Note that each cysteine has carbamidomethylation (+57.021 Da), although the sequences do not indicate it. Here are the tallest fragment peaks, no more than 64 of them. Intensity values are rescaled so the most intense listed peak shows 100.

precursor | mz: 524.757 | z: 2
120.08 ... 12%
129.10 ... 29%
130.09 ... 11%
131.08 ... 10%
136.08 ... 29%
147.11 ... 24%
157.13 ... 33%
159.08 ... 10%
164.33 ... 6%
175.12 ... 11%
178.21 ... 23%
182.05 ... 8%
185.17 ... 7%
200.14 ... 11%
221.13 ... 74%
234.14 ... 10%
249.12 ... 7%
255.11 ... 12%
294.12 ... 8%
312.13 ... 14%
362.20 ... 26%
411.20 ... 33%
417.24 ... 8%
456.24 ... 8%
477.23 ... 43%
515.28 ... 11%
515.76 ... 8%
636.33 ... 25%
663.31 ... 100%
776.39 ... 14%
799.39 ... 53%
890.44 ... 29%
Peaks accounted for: 147.11 y1, 362.20 y3, 477.23 y4, 663.31 y5, 776.39 y6, 890.44 y7, 159.08 b2, 129.10 y1-18, 130.09 y1-17, 255.11 b3-18, 131.08 a2
Putative IDs:
  GTNLWDSQK - very high
Modifications: none | Chemical formula: C45H69N13O16 | Backbone bonds with an ion: 6 of 8 | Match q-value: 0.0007 | Neutral mass: 1047.499 Da | Residues whose order the peaks leave open: G1-T2, S7-Q8

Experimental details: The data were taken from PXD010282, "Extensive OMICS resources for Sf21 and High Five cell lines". The study covers Spodoptera frugiperda and Trichoplusia ni. Sample conditions: strain: High Five; material: cells; extract: tryptic peptides, high pH reversed-phase prefractionated; method: MaxQuant Andromeda peak list, HCD FTMS. Protease for the digest: trypsin. Charge deconvolution was applied to those fragments whose charge was readable.